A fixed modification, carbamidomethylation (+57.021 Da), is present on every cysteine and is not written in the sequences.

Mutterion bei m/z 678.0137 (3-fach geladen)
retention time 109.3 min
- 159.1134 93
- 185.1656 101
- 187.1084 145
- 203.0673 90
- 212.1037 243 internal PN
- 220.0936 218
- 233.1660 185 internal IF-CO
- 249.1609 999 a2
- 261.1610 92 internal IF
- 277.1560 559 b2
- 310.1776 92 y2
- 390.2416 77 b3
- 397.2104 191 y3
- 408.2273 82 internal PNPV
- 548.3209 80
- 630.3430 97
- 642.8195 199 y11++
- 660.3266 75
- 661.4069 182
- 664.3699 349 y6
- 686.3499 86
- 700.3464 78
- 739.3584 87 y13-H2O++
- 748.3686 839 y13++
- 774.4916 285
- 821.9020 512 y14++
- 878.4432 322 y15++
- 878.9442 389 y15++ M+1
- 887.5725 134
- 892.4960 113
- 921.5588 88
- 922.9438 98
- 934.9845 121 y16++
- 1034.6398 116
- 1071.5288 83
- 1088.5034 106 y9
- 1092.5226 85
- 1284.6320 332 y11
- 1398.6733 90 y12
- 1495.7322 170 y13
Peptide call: YLIFPNPVCLEPGISYK with a sodium ion in place of a proton (+21.982 Da) (unlocalised)
Match confidence: probable, 90%
Taxon: Homo sapiens
Observed mass: 2031.019 Da

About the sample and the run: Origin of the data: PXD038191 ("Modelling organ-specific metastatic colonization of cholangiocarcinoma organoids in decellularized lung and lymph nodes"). This one is from Homo sapiens. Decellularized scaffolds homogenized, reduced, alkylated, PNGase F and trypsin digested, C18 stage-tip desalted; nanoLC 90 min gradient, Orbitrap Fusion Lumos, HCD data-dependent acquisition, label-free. Experimental condition: material: decellularized lung tissue. The protease used was trypsin. Instrument: Orbitrap Fusion Lumos (fragmentation by HCD).